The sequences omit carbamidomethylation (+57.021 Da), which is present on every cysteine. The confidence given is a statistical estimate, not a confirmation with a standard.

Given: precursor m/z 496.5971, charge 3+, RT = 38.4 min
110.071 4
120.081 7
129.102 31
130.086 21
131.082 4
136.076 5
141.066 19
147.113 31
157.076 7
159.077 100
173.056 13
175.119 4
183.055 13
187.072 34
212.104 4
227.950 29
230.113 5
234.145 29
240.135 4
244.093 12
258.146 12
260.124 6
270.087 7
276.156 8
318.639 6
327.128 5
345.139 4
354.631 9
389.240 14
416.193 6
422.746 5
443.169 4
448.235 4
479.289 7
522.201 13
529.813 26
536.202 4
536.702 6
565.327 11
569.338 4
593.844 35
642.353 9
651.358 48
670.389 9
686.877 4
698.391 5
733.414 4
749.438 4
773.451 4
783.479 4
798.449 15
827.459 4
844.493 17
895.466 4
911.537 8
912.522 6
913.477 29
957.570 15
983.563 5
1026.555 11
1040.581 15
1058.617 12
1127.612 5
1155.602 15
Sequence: DADGATLARLDLEK (prob. 99%)
Chemical formula: C62H106N18O24 | Monoisotopic mass: 1486.7627 Da | Explained intensity: 59% | Bonds covered: 11 of 13 | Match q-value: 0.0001 | From protein: Alpha-internexin (Ina, A0AAX6Q651) | Organism: Heterocephalus glaber | Neutral mass: 1486.769 Da
Peaks accounted for:
110.071 4 ?
120.081 7 ?
129.102 31 y1-H2O
130.086 21 y1-NH3
131.082 4 ?
136.076 5 ?
141.066 19 ?
147.113 31 y1
157.076 7 ?
159.077 100 a2
173.056 13 int(DG)
175.119 4 ?
183.055 13 ?
187.072 34 b2
212.104 4 int(GAT-H2O)
227.950 29 ?
230.113 5 int(GAT)
234.145 29 ?
240.135 4 ?
244.093 12 int(ADG)
258.146 12 y2-H2O
260.124 6 ?
270.087 7 ?
276.156 8 y2
318.639 6 ?
327.128 5 ?
345.139 4 int(DGAT)
354.631 9 ?
389.240 14 y3
416.193 6 ?
422.746 5 y7 2+
443.169 4 ?
448.235 4 ?
479.289 7 y8 2+
522.201 13 ?
529.813 26 y9 2+
536.202 4 ?
536.702 6 ?
565.327 11 y10 2+
569.338 4 ?
593.844 35 y11 2+
642.353 9 y12-H2O 2+
651.358 48 y12 2+
670.389 9 ?
686.877 4 y13 2+
698.391 5 ?
733.414 4 ?
749.438 4 ?
773.451 4 y6
783.479 4 ?
798.449 15 ?
827.459 4 y7-NH3
844.493 17 y7
895.466 4 ?
911.537 8 ?
912.522 6 ?
913.477 29 ?
957.570 15 y8
983.563 5 ?
1026.555 11 ?
1040.581 15 ?
1058.617 12 y9
1127.612 5 ?
1155.602 15 ?

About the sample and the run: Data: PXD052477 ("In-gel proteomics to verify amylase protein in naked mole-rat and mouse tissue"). Species in the dataset: Mus musculus and Heterocephalus glaber. The sample: extract: in-gel tryptic digest. Protease used: trypsin. The instrument was Orbitrap Exploris 480, and the fragmentation method was HCD.